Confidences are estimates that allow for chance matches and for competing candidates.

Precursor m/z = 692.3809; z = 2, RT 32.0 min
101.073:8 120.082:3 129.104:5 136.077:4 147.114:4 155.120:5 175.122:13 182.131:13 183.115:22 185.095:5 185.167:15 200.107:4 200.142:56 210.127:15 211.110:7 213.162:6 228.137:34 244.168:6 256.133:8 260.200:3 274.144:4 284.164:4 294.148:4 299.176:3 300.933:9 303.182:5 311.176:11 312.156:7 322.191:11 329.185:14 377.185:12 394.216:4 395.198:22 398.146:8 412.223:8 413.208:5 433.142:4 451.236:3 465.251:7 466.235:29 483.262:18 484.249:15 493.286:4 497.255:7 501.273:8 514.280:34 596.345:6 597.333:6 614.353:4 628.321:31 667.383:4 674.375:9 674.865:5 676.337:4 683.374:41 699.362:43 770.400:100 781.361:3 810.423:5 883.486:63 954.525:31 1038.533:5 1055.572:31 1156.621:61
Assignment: QVTTAIAANPNQR, secure, 99%
Modified residues: none; Precursor mass error: +14.9 ppm; Backbone bonds with an ion: 10 of 12; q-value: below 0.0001; Measured neutral mass: 1382.747 Da; Stretches of unproven order: Q1-V2, P10-N11
Ion assignments:
mz,ion
770.400,y7
883.486,y8
1156.621,y11
200.142,a2
699.362,y6
683.374,parent-H2O^2
514.280,y4
228.137,b2
1055.572,y10
628.321,y5
954.525,y9
483.262,b5-H2O
210.127,b2-H2O
484.249,b5-NH3
329.185,b3
175.122,y1
311.176,b3-H2O
412.223,b4-H2O
501.273,b5
101.073,a1
256.133,TTA-H2O internal
312.156,b3-NH3
497.255,y4-NH3
211.110,b2-NH3
596.345,b6-H2O
597.333,b6-NH3
413.208,b4-NH3
303.182,y2
667.383,b7-H2O
614.353,b6
274.144,TTA internal

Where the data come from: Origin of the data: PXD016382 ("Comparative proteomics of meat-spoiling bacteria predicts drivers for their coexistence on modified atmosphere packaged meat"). Recorded for this sample: material: bacterial cells; medium: meat simulation medium; time: exponential growth phase. Enzyme: trypsin. These are HCD spectra acquired on Q Exactive HF-X.